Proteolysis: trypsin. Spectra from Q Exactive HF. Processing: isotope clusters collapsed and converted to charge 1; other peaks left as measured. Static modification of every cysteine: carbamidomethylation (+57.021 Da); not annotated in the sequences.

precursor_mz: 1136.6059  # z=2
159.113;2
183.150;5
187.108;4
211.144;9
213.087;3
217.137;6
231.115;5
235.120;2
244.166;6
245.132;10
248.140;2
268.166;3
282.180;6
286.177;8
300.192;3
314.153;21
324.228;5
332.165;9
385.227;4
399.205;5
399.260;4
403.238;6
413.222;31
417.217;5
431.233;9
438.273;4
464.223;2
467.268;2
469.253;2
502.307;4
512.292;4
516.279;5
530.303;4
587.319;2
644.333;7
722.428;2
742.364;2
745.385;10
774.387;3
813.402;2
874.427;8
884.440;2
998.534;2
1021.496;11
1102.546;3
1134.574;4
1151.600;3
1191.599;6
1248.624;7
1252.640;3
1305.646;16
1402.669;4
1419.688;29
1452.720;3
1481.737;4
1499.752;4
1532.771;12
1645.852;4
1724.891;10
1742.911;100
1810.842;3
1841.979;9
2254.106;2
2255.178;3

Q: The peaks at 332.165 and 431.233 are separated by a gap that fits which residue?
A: The spacing of 99.068 matches valine (V), whose residue mass is 99.068.

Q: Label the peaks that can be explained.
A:
mz,ion
244.17,y2 +PK
516.28,y6
587.32,y7 +A
644.33,y8 +G
745.39,y9 +T
874.43,y10 +E
1021.50,y11 +F
1134.57,y12 +L
1191.60,y13 +G
1248.62,y14 +G
1305.65,y15 +G
1419.69,y16 +N
1532.77,y17 +I
1645.85,y18 +L
1742.91,y19 +P
1841.98,y20 +V
245.13,b2 +ML
332.17,b3 +S
431.23,b4 +V
530.30,b5 +V
1402.67,y16-NH3
1724.89,y19-H2O
314.15,b3-H2O
413.22,b4-H2O
512.29,b5-H2O
722.43,b7-H2O
217.14,a2
403.24,a4
502.31,a5
159.11,internal-SV-CO
183.15,internal-PL-CO
187.11,internal-SV
211.14,internal-PL
268.17,internal-SVV-H2O
282.18,internal-LSV-H2O
286.18,internal-SVV
300.19,internal-LSV
324.23,internal-PLI
399.26,internal-LSVV
438.27,internal-PLIN

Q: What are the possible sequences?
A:
  MLSVVPLINGGGLFETGAGGSAPK | 99%

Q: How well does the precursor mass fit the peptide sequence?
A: Calculation gives m/z 1136.6039, hence an error of +1.7 ppm.